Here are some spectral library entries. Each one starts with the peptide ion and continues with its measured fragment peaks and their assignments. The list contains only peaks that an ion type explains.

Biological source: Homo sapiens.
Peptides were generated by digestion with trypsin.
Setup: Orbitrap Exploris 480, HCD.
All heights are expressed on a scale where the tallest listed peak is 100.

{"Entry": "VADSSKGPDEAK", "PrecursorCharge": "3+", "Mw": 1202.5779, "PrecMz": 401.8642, "peaks": {"129.101": [100, "y1-H2O"],"130.086": [20, "y1-NH3"],"143.117": [43, "a2"],"147.112": [36, "y1"],"171.112": [20, "b2"],"218.149": [33, "y2"],"329.180": [11, "y3-H2O"],"347.190": [8, "y3"],"399.149": [8, "int. GPDE"],"459.727": [17, "y9²⁺"],"517.241": [18, "y10²⁺"],"552.760": [20, "y11²⁺"],"559.273": [13, "y5"],"598.281": [9, "y6-H2O"],"616.291": [59, "y6"],"744.383": [13, "y7"],"831.417": [12, "y8"]}}
Confidence in the match: 0.99

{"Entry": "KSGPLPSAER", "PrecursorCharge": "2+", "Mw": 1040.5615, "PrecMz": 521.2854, "peaks": {"158.091": [16, "y1-NH3"],"175.118": [92, "y1"],"287.133": [13, "y2-NH3"],"559.280": [64, "y5"],"769.416": [20, "y7"],"826.436": [58, "y8"],"913.467": [100, "y9"]}}
Confidence in the match: 0.99